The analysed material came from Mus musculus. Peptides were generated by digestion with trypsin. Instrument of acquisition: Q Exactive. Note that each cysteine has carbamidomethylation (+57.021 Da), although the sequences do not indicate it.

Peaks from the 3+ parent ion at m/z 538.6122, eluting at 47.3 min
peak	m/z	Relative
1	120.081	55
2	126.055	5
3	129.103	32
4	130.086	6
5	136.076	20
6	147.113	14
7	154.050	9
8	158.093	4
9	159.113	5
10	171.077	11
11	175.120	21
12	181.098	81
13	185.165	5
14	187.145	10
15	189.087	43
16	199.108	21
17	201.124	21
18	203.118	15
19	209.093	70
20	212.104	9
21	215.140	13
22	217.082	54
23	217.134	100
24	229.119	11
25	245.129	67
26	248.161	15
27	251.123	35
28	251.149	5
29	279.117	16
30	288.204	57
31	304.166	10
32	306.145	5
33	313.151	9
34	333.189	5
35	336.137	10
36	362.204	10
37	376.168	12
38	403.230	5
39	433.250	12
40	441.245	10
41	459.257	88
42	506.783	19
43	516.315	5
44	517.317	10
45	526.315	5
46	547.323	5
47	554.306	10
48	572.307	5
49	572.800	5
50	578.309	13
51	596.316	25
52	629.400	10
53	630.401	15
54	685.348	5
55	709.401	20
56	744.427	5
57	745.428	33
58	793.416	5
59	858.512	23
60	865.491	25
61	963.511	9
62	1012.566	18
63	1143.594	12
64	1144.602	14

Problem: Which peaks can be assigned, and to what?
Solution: {"y1 +K": 147.113, "y2 +T": 248.161, "y3 +N": 362.204, "y4 +P": 459.257, "y5 +H": 596.316, "y6 +L": 709.401, "y8 +GV": 865.491, "y8(2+)": 433.250, "y9 +F": 1012.566, "y9(2+)": 506.783, "y10 +M": 1143.594, "y10(2+)": 572.307, "y1-H2O": 129.103, "y1-NH3": 130.086, "y4-H2O": 441.245, "y5-H2O": 578.309, "b2-H2O": 209.093, "b3-H2O": 306.145, "a2": 199.108, "int FGV": 304.166, "int PNT": 313.151, "int MFG": 336.137, "int PFM": 376.168, "immonium F": 120.081, "y10 isotope": 1144.602}

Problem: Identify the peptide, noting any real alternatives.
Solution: EPPFMFGVLHPNTK
Confidence: 99%
Also possible: none found

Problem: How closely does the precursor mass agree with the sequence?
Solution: Computed m/z 538.6097, giving +4.7 ppm error.

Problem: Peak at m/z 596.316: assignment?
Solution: The m/z 596.316 peak is y5, meaning the last 5 residues (HPNTK), charge 1+.

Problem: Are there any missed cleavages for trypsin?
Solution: Missed cleavages: none.